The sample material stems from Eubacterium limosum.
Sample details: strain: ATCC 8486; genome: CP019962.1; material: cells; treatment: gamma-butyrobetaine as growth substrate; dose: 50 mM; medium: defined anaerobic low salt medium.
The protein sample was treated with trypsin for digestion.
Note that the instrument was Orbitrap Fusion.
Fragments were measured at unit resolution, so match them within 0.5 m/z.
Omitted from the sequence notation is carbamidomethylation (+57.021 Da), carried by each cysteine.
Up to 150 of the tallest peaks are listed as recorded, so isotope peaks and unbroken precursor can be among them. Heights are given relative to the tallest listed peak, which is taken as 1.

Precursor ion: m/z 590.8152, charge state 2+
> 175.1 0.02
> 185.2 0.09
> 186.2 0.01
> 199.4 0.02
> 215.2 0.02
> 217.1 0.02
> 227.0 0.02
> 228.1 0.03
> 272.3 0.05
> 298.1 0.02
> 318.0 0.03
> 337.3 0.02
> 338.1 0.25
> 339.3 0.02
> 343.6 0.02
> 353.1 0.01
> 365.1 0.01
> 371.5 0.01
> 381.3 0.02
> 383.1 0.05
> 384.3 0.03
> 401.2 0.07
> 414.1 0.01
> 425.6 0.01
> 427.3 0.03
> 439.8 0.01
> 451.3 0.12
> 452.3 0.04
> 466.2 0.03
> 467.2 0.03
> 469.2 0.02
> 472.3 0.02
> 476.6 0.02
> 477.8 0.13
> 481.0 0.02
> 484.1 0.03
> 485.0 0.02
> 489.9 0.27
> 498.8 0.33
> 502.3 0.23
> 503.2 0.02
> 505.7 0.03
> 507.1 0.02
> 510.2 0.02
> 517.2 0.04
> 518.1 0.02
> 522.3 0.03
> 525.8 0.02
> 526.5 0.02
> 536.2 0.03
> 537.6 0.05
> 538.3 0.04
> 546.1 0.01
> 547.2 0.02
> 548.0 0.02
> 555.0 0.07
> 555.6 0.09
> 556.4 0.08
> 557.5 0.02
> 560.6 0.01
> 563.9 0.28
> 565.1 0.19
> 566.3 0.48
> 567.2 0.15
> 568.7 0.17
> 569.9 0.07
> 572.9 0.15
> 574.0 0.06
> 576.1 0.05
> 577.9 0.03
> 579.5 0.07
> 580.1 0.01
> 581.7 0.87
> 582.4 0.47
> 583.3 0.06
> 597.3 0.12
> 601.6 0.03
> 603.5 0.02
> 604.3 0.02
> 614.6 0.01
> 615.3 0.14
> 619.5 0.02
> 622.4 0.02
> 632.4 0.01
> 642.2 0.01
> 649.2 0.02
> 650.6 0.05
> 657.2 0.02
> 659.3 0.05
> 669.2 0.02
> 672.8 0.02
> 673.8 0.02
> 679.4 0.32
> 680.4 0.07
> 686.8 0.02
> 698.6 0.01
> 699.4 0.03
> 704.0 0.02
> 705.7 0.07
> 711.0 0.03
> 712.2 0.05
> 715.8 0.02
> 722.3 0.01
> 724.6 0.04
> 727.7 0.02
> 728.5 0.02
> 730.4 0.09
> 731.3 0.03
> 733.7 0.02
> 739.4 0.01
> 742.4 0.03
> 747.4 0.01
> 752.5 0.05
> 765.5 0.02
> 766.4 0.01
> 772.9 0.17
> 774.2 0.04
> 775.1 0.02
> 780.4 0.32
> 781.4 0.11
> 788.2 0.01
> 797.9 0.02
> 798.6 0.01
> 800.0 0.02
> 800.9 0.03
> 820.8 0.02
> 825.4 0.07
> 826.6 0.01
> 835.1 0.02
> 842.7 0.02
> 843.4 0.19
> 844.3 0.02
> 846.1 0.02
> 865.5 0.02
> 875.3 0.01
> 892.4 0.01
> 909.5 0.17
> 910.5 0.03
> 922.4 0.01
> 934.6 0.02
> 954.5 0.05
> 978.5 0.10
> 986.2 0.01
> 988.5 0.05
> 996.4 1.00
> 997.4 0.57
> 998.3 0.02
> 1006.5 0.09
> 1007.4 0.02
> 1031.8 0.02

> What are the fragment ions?
y2 (338.1) | y3 (451.3) | y4 (566.3) | y5 (679.4) | y6 (780.4) | y7 (909.5) | y8 (996.4) | y8(2+) (498.8) | y9(2+) (555.6) | b2 (185.2) | b3 (272.3) | b4 (401.2) | b5 (502.3) | b6 (615.3) | b7 (730.4) | b8 (843.4) | b9 (1006.5) | y8-18(2+) (489.9) | b4-18 (383.1) | b6-18 (597.3) | b7-18 (712.2) | b8-18 (825.4) | b9-18 (988.5) | y8-18 or a9 (978.5) | parent-18(2+) (581.7) | y3 13C (452.3) | b5 13C (503.2) | y4 13C (567.2) | y5 13C (680.4) | b7 13C (731.3) | y6 13C (781.4) | b8-18 13C (826.6) | b8 13C (844.3) | y7 13C (910.5) | y8 13C (997.4) | b9 13C (1007.4)

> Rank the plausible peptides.
AISETLDLYR (confidence 0.99)

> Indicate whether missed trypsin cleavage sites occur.
No, none.

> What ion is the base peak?
The m/z 996.4 peak is y8, meaning the last 8 residues (SETLDLYR), charge 1+.

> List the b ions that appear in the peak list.
b2, b3, b4, b5, b6, b7, b8 and b9.

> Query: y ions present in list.
y2, y3, y4, y5, y6, y7, y8 and y9.